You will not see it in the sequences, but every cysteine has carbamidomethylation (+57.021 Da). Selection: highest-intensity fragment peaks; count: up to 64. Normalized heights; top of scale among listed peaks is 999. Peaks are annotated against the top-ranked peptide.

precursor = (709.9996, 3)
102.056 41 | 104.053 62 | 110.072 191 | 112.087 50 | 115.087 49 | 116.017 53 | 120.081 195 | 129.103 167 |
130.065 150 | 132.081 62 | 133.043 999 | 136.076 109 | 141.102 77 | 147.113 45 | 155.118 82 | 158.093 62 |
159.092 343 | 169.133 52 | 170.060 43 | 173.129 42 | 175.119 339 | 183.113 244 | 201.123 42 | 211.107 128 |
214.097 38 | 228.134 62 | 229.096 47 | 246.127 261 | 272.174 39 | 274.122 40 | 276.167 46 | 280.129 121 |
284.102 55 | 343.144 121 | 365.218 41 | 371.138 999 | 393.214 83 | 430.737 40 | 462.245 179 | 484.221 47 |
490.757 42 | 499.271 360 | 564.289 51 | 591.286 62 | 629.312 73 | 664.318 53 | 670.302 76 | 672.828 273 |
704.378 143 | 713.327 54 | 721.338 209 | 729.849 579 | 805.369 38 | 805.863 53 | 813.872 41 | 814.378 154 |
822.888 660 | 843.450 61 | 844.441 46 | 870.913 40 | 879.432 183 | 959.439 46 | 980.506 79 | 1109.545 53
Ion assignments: 371.138 b3; 133.043 C(cam) immonium; 822.888 y12^2+; 729.849 y11^2+; 499.271 y7^2+; 159.092 W immonium; 175.119 y1; 672.828 y10^2+; 246.127 int. CL-28; 183.113 a2; 721.338 y11-17^2+; 110.072 H immonium; 879.432 y13^2+; 462.245 y3; 814.378 y12-17^2+; 704.378 y5; 211.107 b2; 343.144 a3; 980.506 y7-17; 670.302 b5; 629.312 y9^2+; 158.093 y1-17; 591.286 y4; 104.053 M immonium; 843.450 y6-17; 664.318 y10-17^2+; 1109.545 y8-17; 112.087 R-17 immonium; 484.221 b4; 276.167 y2; 959.439 y14^2+; 490.757 y7-17^2+; 102.056 E immonium; 274.122 int. CL; 430.737 y6^2+; 870.913 y13-17^2+
Hits:
1. [-17.0265]-QVCLWNSMEHRLEWTR (99%)
Mods: cyclisation to pyroglutamate on the N-terminus
Elemental formula: C93H138N28O26S2
Theoretical neutral mass: 2126.9778 Da
Intensity explained: 79%
Bond coverage: 13 of 15
Protein match: Echinoderm microtubule-associated protein-like 4 (EML4, Q9HC35)
Organism: Homo sapiens
Residues the ladder does not order: Q1-V2, M8-E9

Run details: Species of origin: Homo sapiens. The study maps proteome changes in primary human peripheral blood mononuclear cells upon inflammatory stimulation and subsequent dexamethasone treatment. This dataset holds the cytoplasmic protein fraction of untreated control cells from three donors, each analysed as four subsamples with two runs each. The sample: material: peripheral blood mononuclear cells; treatment: untreated control; extract: cytoplasmic proteins; method: LC-MS/MS, Q Exactive. The proteins were cleaved with trypsin. Fragmented by HCD.